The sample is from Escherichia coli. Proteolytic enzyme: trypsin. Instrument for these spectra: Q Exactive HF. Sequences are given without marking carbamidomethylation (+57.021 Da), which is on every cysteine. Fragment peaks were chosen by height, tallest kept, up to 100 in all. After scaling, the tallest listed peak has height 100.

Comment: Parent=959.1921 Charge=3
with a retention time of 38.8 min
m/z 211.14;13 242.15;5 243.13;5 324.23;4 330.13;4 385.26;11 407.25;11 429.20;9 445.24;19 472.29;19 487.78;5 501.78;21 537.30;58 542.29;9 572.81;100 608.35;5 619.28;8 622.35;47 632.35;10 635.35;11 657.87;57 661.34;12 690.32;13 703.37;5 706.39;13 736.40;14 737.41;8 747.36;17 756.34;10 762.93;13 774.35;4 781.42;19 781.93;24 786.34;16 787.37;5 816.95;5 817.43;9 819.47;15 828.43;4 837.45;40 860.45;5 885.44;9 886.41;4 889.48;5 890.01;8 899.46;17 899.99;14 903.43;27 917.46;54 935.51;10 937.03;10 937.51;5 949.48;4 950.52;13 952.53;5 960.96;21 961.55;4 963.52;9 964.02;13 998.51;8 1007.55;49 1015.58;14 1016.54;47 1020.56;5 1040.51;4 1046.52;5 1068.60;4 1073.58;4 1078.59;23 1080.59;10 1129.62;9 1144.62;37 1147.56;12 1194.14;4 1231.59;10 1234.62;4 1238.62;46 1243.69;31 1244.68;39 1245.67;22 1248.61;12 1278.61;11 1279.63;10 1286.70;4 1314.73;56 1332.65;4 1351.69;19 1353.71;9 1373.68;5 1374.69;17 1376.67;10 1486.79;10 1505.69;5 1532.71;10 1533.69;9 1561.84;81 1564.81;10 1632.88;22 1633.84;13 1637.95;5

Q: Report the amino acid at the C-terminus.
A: R (arginine).

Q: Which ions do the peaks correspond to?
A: 385.26 (y3 +PLR), 472.29 (y4 +S), 635.35 (y5 +Y), 736.40 (y6 +T), 837.45 (y7 +T), 950.52 (y8 +I), 1007.55 (y9 +G), 1078.59 (y10 +A), 1238.62 (y11 +C), 1351.69 (y12 +L), 1561.84 (y14 +PL), 781.42 (y14 2+), 1632.88 (y15 +A), 816.95 (y15 2+), 937.51 (y18 2+ +AAV), 407.25 (b3 +IRH), 445.24 (b7 2+), 501.78 (b8 2+ +L), 1073.58 (b9 +A), 537.30 (b9 2+), 1144.62 (b10 +A), 572.81 (b10 2+), 1243.69 (b11 +V), 622.35 (b11 2+), 1314.73 (b12 +A), 657.87 (b12 2+), 706.39 (b13 2+ +P), 762.93 (b14 2+ +L), 1637.95 (b15 +L), 819.47 (b15 2+), 963.52 (b18 2+ +CAG), 1194.14 (b22-NH3 2+), 211.14 (int(PL)), 242.15 (int(QL)), 324.23 (int(PLL)), 781.93 (y14 2+ iso1), 964.02 (b18 2+ iso1)

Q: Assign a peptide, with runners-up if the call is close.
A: IRHPQEQLAAVAPLLCAGITTYSPLR
Confidence: high, 99%

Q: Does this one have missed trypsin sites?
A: 1, after R2.